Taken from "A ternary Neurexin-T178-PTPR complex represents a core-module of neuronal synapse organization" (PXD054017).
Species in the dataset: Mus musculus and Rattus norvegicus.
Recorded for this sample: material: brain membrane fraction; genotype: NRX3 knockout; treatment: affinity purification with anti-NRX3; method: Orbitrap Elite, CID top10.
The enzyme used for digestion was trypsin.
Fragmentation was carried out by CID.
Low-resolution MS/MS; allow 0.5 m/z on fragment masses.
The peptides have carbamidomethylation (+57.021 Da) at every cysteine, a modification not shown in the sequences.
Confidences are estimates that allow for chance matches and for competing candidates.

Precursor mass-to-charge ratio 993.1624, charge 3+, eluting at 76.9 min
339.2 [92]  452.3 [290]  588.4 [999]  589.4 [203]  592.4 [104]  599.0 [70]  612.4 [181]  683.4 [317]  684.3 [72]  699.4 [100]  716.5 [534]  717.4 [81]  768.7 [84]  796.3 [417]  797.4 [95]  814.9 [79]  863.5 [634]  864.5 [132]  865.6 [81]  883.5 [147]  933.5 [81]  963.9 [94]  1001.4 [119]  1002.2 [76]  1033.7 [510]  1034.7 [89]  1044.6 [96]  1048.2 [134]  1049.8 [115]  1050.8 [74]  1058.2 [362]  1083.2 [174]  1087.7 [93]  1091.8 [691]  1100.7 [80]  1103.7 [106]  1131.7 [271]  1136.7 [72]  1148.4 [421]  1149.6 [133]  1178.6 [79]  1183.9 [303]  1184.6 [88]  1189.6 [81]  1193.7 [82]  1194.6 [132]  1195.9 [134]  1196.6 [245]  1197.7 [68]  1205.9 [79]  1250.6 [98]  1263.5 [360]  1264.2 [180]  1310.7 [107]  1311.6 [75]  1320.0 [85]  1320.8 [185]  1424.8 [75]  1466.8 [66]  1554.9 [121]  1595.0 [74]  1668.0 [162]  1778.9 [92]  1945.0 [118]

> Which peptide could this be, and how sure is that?
(-17.03)-QQVLCALSESLQDVLNYGLFQPATSGR - 99%

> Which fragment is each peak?
- 339.2: b3
- 452.3: b4
- 588.4: y6
- 589.4: y6 isotope
- 599.0: y11++
- 612.4: b5
- 683.4: b6
- 684.3: b6 isotope
- 699.4: y7-NH3
- 716.5: y7
- 717.4: y7 isotope
- 796.3: b7
- 797.4: b7 isotope
- 863.5: y8
- 864.5: y8 isotope
- 883.5: b8 or y16++
- 1001.4: b18++
- 1033.7: y10
- 1034.7: y10 isotope
- 1048.2: y19++
- 1058.2: b19++
- 1091.8: y20++
- 1131.7: b20++
- 1148.4: y21++
- 1178.6: y11-H2O
- 1183.9: y22++
- 1194.6: b11-H2O
- 1195.9: b21++
- 1196.6: y11
- 1197.7: y11 isotope
- 1263.5: y23++
- 1310.7: y12
- 1311.6: y12 isotope
- 1424.8: y26-H2O++
- 1554.9: b14
- 1668.0: b15
- 1945.0: b17

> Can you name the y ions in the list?
y6, y7, y8, y10, y11, y12, y19, y20, y21, y22 and y23.

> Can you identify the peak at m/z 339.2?
It is b3 at m/z 339.2: the first 3 residues (QQV), charge 1+.

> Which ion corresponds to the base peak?
The annotation at m/z 588.4 is y6, which stands for the last 6 residues (PATSGR), charge 1+.